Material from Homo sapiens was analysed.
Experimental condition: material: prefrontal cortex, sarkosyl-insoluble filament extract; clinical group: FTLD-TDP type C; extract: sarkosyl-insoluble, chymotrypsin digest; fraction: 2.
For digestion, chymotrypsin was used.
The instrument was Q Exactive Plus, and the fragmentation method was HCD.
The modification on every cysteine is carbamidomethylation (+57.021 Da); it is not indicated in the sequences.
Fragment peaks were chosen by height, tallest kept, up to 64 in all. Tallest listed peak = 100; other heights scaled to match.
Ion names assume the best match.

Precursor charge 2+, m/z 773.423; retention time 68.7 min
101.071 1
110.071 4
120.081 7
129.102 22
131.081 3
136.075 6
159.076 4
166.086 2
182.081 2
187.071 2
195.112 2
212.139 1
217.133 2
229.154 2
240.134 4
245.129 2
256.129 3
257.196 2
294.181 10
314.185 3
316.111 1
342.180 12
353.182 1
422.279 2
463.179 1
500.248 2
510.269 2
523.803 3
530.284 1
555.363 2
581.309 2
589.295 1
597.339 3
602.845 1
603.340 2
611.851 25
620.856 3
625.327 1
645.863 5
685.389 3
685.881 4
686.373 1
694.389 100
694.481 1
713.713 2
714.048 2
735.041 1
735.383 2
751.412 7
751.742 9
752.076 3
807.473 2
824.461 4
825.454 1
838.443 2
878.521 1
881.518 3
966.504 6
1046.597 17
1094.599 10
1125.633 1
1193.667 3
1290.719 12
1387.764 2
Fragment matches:
166.086: y1
294.181: y2
422.279: y3
694.389: y6
807.473: y7
1046.597: y10
523.803: y10^2+
1193.667: y11
597.339: y11^2+
1290.719: y12
645.863: y12^2+
1387.764: y13
159.076: b2
256.129: b3
353.182: b4
500.248: b5
685.389: y13-H2O^2+
685.881: y13-NH3^2+
131.081: a2
195.112: internal PP
217.133: internal PF-CO
240.134: internal PAA
245.129: internal PF
257.196: internal KK
342.180: internal PPF
510.269: internal PPFPA
581.309: internal PPFPAA
101.071: imm(Q)
120.081: imm(F)
Potential peptides: {"SAPPFPAAIGSQKKF": "very strong, 99%"}
Calculated monoisotopic mass: 1544.8351 Da
Share of listed intensity explained: 61%
Cleavages seen: 9 of 14
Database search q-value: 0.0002
Taxon: Homo sapiens
Residues whose order the peaks leave open: S1-A2, P6-A8, G10-Q12